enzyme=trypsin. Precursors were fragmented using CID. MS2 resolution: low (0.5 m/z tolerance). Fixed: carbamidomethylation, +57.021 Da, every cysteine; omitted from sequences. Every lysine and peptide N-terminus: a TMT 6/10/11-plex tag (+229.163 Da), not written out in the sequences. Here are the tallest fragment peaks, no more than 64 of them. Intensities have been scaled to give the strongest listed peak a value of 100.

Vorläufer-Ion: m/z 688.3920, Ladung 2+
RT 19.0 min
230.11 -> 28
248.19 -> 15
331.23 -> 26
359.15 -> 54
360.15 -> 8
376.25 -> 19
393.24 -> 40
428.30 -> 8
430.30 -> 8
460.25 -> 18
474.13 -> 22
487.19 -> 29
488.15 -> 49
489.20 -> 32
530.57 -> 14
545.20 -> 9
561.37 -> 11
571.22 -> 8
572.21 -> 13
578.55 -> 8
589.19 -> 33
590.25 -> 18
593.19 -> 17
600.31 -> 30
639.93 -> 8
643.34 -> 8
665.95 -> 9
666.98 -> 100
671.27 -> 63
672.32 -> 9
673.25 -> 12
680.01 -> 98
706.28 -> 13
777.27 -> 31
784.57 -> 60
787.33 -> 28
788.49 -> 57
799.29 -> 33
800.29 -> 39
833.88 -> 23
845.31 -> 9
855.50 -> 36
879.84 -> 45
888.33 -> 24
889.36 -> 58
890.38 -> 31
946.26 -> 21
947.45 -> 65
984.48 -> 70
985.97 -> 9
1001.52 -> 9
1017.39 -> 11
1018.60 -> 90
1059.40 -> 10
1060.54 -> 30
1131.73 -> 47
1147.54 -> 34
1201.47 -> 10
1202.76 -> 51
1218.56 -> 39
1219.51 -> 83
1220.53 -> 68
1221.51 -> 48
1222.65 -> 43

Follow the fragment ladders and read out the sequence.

The precursor is at m/z 688.3920, its charge is 2+, and its neutral mass is 1374.769 Da.

The y ions, taken from the C-terminus, build up from water plus a proton (19.018):
y ion 430.30: +411.28 = a gap, left open
y ion 787.33: +357.03 = perhaps K(+229.16)
y ion 888.33: +101.00 = T
y ion 1017.39: +129.06 = E
Subtract the last y ion from the whole peptide (MH+): 358.39 = E with the terminal +229.16

b series read N-terminus first; origin at a proton (1.007):
b1 359.15: +358.14 = E with the terminal +229.16
b2 488.15: +129.00 = E
b3 589.19: +101.04 = T
b5 799.29: +210.10 = a gap that could be L/I + P
b6 946.26: +146.97 = F
b7 1059.40: +113.14 = L/I
b9 1201.47: +142.07 = perhaps A + A
Last b ion to whole peptide (MH+, less water): 156.30 = R

So far the sequence reads EET<gap 210.10>FL<gap 142.07>R, with masses in place of the unread parts. Read L as L or I.

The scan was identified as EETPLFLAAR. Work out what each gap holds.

Gap 210.10 -> PL (210.137)
Gap 142.07 -> AA (142.074)
Whole peptide: calculated 1374.771 Da, measured 1374.769.

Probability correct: 0.99
Matched peaks: y(4) at 430.30; y(7) +PLF at 787.33; y(8) +T at 888.33; y(9) +E at 1017.39; b(1) +E at 359.15; b(2) +E at 488.15; b(3) +T at 589.19; b(5) +PL at 799.29; b(6) +F at 946.26; b(7) +L at 1059.40; b(9) +AA at 1201.47; y(6)-17 at 673.25; b(3)-18 at 571.22; a(1) at 331.23; a(2) at 460.25; a(3) at 561.37; b(1) M+1 at 360.15